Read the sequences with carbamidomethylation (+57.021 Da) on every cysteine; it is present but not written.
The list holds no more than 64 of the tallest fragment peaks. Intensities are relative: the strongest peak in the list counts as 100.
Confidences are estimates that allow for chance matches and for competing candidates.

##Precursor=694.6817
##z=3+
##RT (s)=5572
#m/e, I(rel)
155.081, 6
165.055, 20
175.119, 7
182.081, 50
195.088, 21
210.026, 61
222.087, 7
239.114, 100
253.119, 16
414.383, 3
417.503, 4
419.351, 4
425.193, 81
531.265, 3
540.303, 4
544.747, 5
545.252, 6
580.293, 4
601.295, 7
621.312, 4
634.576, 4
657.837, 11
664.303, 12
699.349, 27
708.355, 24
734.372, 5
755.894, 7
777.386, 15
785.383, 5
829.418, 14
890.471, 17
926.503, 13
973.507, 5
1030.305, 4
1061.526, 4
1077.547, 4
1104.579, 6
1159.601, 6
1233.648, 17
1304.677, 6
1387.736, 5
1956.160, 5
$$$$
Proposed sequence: THWPVSENHLLTLEATAY 99%
Mods: none; Elemental formula: C95H140N24O29; Calculated mass: 2081.0218 Da; Error: +0.7 ppm; Share of listed intensity explained: 58%; Cleavages seen: 10 of 17; Protein match: Complement C3 isoform X1 (LOC106564830, A0A1S3L7F1); Taxon: Salmo salar; Neutral mass: 2081.023 Da; Stretches of unproven order: T1-H2, P4-V5, E7-H9, T12-E14, A15-T16
Annotated peaks: 182.081 = y1+; 239.114 = b2+; 253.119 = y2+; 425.193 = b3+; 544.747 = b9++; 545.252 = b9++ isotope; 601.295 = b10++; 621.312 = b5+; 657.837 = b11++; 664.303 = internal-PVSENH; 699.349 = b12-H2O++; 708.355 = b6+; 755.894 = b13-H2O++; 829.418 = b14++

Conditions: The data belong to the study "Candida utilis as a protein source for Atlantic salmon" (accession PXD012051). The sample originates from Salmo salar. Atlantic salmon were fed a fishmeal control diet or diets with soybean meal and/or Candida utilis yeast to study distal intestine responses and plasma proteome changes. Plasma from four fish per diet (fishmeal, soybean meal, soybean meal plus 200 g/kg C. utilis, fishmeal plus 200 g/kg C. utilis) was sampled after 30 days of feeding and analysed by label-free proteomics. Sample conditions: material: blood plasma. Digestion of the proteins employed trypsin. MS/MS acquired on Q Exactive.